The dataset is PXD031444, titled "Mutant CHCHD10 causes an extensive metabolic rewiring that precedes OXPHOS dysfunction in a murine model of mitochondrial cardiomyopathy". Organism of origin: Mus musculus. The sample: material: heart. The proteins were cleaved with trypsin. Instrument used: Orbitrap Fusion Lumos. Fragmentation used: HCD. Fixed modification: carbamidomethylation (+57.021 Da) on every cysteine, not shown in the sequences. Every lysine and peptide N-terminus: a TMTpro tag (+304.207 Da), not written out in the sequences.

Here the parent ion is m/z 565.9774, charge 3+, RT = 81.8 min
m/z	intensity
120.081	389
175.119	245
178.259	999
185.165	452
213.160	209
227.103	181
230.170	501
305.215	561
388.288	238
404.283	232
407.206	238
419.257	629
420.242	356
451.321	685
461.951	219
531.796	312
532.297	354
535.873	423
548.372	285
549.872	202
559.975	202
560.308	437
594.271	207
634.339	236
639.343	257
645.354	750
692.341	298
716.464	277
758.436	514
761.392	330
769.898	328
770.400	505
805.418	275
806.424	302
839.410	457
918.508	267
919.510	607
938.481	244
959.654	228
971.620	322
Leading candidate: NPEIVFVADMTR (high)
Elemental formula: C69[13C]7H123N17[15N]2O22S | Calculated mass: 1694.8986 Da | Precursor mass error: +6.9 ppm | Protein match: Intermembrane lipid transfer protein VPS13A (Vps13a, Q5H8C4) | Neutral mass: 1694.910 Da
Assignments:
120.081	389	F immonium
175.119	245	y(1)
178.259	999	none
185.165	452	none
213.160	209	none
227.103	181	none
230.170	501	none
305.215	561	whole tag
388.288	238	none
404.283	232	none
407.206	238	y(3)
419.257	629	b(1)
420.242	356	none
451.321	685	none
461.951	219	none
531.796	312	none
532.297	354	none
535.873	423	none
548.372	285	none
549.872	202	none
559.975	202	p-H2O^3
560.308	437	p-NH3^3
594.271	207	none
634.339	236	none
639.343	257	y(11)^2
645.354	750	b(3)
692.341	298	y(6)
716.464	277	none
758.436	514	b(4)
761.392	330	none
769.898	328	none
770.400	505	none
805.418	275	none
806.424	302	none
839.410	457	y(7)
918.508	267	none
919.510	607	none
938.481	244	y(8)
959.654	228	none
971.620	322	none